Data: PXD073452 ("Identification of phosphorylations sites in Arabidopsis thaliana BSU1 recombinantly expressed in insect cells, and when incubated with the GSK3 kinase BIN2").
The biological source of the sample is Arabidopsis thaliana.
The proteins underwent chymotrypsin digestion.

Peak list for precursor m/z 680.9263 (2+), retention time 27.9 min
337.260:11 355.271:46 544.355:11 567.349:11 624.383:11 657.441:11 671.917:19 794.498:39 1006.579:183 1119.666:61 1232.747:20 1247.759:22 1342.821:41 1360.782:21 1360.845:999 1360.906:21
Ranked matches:
  KLIPDHIKRQL: high, 99%
PTMs: none | Molecular formula: C62H109N19O15 | Theoretical neutral mass: 1359.8351 Da | Precursor mass error: +2.2 ppm | Intensity explained: 92% | Measured neutral mass: 1359.838 Da | Cleavage: one end was not made by the enzyme
Ion assignments:
b3-H2O 337.260
b3 355.271
y4 544.355
b5 567.349
y5 657.441
parent-H2O(2+) 671.917
y6 794.498
y8 1006.579
y9 1119.666
y10 1232.747
parent 1360.845